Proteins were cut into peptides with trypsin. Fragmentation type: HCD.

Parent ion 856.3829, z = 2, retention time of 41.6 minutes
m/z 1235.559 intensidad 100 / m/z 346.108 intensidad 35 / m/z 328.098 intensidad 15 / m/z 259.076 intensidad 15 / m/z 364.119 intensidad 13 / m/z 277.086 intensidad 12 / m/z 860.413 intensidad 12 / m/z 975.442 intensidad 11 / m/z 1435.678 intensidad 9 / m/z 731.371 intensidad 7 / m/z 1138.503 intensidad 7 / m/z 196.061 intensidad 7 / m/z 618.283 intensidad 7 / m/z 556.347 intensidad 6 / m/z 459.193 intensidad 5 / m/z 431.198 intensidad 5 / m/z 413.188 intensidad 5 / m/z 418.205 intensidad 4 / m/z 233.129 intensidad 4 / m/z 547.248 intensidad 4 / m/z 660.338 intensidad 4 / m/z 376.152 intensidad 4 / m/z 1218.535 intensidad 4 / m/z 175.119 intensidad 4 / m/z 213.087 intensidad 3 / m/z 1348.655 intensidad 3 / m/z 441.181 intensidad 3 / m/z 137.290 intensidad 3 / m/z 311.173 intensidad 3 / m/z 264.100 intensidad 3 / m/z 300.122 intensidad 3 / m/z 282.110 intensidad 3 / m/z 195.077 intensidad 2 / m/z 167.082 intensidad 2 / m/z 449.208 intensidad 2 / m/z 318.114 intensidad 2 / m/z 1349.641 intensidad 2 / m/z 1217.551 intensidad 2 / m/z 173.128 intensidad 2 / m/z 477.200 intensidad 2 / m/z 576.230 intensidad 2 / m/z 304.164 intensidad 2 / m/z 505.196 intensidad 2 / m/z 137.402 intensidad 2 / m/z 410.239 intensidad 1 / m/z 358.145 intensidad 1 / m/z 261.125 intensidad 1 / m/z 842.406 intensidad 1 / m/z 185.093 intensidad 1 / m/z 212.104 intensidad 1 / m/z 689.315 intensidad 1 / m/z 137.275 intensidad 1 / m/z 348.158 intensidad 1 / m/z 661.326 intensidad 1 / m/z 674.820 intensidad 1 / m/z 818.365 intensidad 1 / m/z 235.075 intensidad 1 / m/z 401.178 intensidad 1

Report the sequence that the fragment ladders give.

At charge 2+, a precursor m/z of 856.3829 gives a neutral mass of 1710.751 Da.

Reading the y ions from the C-terminus, with water plus a proton (19.018) as the start:
y1 175.119: +156.101 = R
y2 304.164: +129.045 = E
y3 418.205: +114.041 = N
y4 547.248: +129.043 = E
y5 660.338: +113.090 = L/I
y6 731.371: +71.033 = A
y7 860.413: +129.042 = E
y8 975.442: +115.029 = D
y9 1138.503: +163.061 = Y
y10 1235.559: +97.056 = P
y11 1348.655: +113.096 = L/I
y12 1435.678: +87.023 = S
From the last y ion to the intact peptide (MH+): 276.08 = a gap that may be E + M(+15.99) (this step gives no order)

Reading from the N-terminal end, the b series starts at a proton (1.007):
b2 277.086: +276.079 = a gap that may be E + M(+15.99) (this step gives no order)
b3 364.119: +87.033 = S
b4 477.200: +113.081 = L/I

Partial sequence: [276.079 Da]SLPYDEALENER. I and L are not distinguished.

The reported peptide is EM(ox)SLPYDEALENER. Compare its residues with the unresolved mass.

276.079 Da is EM(ox), whose residues add up to 276.078.
Its calculated mass is 1710.741 Da, and the precursor gives 1710.751.

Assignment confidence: 99%
What each peak is: 175.119 = y1 | 304.164 = y2 | 418.205 = y3 | 547.248 = y4 | 660.338 = y5 | 731.371 = y6 | 860.413 = y7 | 975.442 = y8 | 1138.503 = y9 | 1235.559 = y10 | 618.283 = y10++ | 1348.655 = y11 | 674.820 = y11++ | 1435.678 = y12 | 277.086 = b2 | 364.119 = b3 | 477.200 = b4 | 401.178 = y3-NH3 | 842.406 = y7-H2O | 1217.551 = y10-H2O | 1218.535 = y10-NH3 | 213.087 = b2-CH4SO | 259.076 = b2-H2O | 300.122 = b3-CH4SO | 346.108 = b3-H2O | 459.193 = b4-H2O | 449.208 = a4 | 233.129 = PY-CO internal | 235.075 = M(ox)S internal | 261.125 = PY internal | 348.158 = M(ox)SL internal | 376.152 = PYD internal | 505.196 = PYDE internal | 576.230 = PYDEA internal | 689.315 = PYDEAL internal